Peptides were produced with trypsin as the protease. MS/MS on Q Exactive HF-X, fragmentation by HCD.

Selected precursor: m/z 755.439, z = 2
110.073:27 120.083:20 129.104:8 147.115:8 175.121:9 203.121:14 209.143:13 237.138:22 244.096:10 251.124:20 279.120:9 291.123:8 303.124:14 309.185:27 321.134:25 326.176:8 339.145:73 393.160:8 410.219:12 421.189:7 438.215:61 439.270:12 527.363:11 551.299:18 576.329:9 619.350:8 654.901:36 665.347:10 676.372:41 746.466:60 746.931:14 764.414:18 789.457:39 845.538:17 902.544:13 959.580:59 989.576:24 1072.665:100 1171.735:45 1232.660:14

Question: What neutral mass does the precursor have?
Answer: It comes to 1508.863 Da, via (m/z − 1.00728) × 2.

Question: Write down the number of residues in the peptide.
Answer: A total of 13 residues.

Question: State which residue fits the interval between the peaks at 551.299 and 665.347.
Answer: The two peaks differ by 114.048; this matches asparagine (N), residue mass 114.043.

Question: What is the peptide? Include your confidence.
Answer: NSHVINVPVVIYR [99%]

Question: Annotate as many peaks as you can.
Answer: 1072.67 is y9, 339.15 is b3, 438.22 is b4, 746.47 is y6, 959.58 is y8, 1171.74 is y10, 654.90 is y11^2+, 110.07 is imm H, 321.13 is b3-18, 237.14 is int HV, 764.41 is b7, 551.30 is b5, 845.54 is y7, 746.93 is precursor-17^2+, 209.14 is int HV-28, 410.22 is a4, 665.35 is b6, 175.12 is y1, 421.19 is b4-17

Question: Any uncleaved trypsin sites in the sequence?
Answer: Zero.

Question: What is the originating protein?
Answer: Cytochrome B (KIJ07_03215, A0ABS7V287, Leuconostoc gelidum), residues 496 to 508.

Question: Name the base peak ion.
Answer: Identity of m/z 1072.665: y9 - the last 9 residues (INVPVVIYR), charge 1+.